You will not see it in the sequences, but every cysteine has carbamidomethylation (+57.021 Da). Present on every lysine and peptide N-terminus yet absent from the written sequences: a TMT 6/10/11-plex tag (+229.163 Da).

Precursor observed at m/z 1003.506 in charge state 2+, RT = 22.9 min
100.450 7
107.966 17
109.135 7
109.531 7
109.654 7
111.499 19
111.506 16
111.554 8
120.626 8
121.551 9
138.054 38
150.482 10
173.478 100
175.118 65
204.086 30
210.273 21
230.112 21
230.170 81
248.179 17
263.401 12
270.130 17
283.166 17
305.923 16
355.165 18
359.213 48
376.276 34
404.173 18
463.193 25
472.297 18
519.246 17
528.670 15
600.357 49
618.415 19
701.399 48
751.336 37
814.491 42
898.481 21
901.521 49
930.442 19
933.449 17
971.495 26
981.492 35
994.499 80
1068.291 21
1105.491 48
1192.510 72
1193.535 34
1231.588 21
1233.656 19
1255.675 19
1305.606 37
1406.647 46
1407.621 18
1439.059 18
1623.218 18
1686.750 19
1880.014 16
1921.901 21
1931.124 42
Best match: ELQTISPQEAAEW[Trp->Kynurenin]DR (prob. 85%) / other (prob. 15%)
Chemical formula: C83[13C]4H137N22[15N]O31
Bonds covered: 8 of 14
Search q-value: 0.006
Organism: Chlamydomonas reinhardtii
Order not shown by the fragments: P7-E9, A10-D14
Interpreted peaks:
100.450 7 unassigned
107.966 17 unassigned
109.135 7 unassigned
109.531 7 unassigned
109.654 7 unassigned
111.499 19 unassigned
111.506 16 unassigned
111.554 8 unassigned
120.626 8 unassigned
121.551 9 unassigned
138.054 38 unassigned
150.482 10 unassigned
173.478 100 unassigned
175.118 65 y1
204.086 30 unassigned
210.273 21 unassigned
230.112 21 int QT
230.170 81 tag ion
248.179 17 unassigned
263.401 12 unassigned
270.130 17 unassigned
283.166 17 unassigned
305.923 16 unassigned
355.165 18 unassigned
359.213 48 b1
376.276 34 unassigned
404.173 18 unassigned
463.193 25 y3-NH3
472.297 18 b2
519.246 17 unassigned
528.670 15 unassigned
600.357 49 b3
618.415 19 unassigned
701.399 48 b4
751.336 37 y6
814.491 42 b5
898.481 21 unassigned
901.521 49 b6
930.442 19 unassigned
933.449 17 unassigned
971.495 26 unassigned
981.492 35 unassigned
994.499 80 p-H2O(2+)
1068.291 21 unassigned
1105.491 48 y9
1192.510 72 y10
1193.535 34 unassigned
1231.588 21 unassigned
1233.656 19 unassigned
1255.675 19 b9
1305.606 37 y11
1406.647 46 y12
1407.621 18 unassigned
1439.059 18 unassigned
1623.218 18 unassigned
1686.750 19 unassigned
1880.014 16 unassigned
1921.901 21 unassigned
1931.124 42 unassigned

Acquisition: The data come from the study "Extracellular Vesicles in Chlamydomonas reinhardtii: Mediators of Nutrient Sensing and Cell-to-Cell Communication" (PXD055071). The specimen is from Chlamydomonas reinhardtii. Experimental condition: material: extracellular vesicles from culture medium. Peptides were produced with trypsin as the protease. Fragmentation was carried out by HCD, with Orbitrap Fusion as the instrument.